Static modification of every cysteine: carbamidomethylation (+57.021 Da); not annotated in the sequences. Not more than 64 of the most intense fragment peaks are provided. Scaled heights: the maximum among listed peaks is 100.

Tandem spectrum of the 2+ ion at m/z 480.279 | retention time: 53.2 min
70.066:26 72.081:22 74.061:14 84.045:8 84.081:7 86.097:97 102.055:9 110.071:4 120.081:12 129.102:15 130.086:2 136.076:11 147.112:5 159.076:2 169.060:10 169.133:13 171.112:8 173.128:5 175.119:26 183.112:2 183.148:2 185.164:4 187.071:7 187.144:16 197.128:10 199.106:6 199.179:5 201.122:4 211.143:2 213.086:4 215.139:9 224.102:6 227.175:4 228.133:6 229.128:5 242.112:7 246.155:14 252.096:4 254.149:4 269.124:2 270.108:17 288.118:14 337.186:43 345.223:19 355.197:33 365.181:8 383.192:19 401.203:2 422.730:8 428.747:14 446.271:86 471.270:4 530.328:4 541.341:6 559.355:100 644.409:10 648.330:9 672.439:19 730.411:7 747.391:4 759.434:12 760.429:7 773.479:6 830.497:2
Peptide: EGTILTVAR 99%
Modified residues: none | Elemental formula: C41H74N12O14 | Theoretical neutral mass: 958.5447 Da | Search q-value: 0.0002 | Order not shown by the fragments: E1-G2
Ion assignments: y1 175.119, y2 246.155, y3 345.223, y4 446.271, y5 559.355, y6 672.439, y7 773.479, b2 187.071, b3 288.118, b4 401.203, y2-NH3 229.128, y5-H2O 541.341, b2-H2O 169.060, b3-H2O 270.108, b4-H2O 383.192, a1 102.055, a2 159.076, precursor-H2O(2+) 471.270, internal VA 171.112, internal TV-CO 173.128, internal TV-H2O 183.112, internal TI-CO 187.144, internal TI-H2O 197.128, internal IL-CO 199.179, internal TV 201.122, internal TI 215.139, internal IL 227.175, immonium V 72.081, immonium T 74.061, immonium E-H2O 84.045, immonium L/I 86.097

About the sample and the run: Protease: trypsin.